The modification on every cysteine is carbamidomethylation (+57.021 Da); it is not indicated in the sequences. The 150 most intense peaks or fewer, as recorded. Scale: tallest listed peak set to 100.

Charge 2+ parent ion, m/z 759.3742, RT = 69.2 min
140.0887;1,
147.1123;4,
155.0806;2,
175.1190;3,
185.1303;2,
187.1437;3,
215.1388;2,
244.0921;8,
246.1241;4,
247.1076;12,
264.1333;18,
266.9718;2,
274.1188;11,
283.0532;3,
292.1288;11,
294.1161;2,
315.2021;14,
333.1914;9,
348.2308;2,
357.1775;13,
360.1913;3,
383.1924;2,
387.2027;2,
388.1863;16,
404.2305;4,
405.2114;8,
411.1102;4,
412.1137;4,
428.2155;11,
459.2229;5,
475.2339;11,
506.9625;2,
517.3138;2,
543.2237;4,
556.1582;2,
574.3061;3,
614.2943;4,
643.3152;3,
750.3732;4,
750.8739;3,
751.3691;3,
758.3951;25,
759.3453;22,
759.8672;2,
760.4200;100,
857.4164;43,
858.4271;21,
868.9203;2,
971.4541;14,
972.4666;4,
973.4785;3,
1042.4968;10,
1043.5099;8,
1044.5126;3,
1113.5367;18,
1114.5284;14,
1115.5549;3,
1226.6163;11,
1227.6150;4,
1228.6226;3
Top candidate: QYIAANPGEVCPAK (almost certain)
Elemental formula: C66H104N18O21S; Calculated mass: 1516.7344 Da; Intensity explained: 46%; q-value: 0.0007; Peptide ends: one end was not made by the enzyme; Residues whose order the peaks leave open: Q1-Y2, P7-E9, P12-A13
Peak annotations: y1+ (147.1123), y3+ (315.2021), y4+ (475.2339), y5+ (574.3061), y8+ (857.4164), y9+ (971.4541), y10+ (1042.4968), y11+ (1113.5367), y12+ (1226.6163), b2+ (292.1288), b3+ (405.2114), b2-H2O+ (274.1188), b3-H2O+ (387.2027), b3-NH3+ (388.1863), b4-NH3+ (459.2229), b6-H2O+ (643.3152), a2+ (264.1333), parent-H2O++ (750.3732), int PG (155.0806), int PGEV (383.1924), int PGEVC (543.2237), parent-H2O++ isotope (750.8739), parent-H2O++ 2nd isotope (751.3691), y8+ isotope (858.4271), y12+ isotope (1227.6150), y12+ 2nd isotope (1228.6226)

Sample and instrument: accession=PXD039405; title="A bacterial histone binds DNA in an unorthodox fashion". Sample conditions: organism: Bdellovibrio bacteriovorus; material: cells; extract: whole cell extract; method: Q Exactive, HCD, 120 min gradient. The sample was digested using trypsin. Precursors were fragmented using HCD.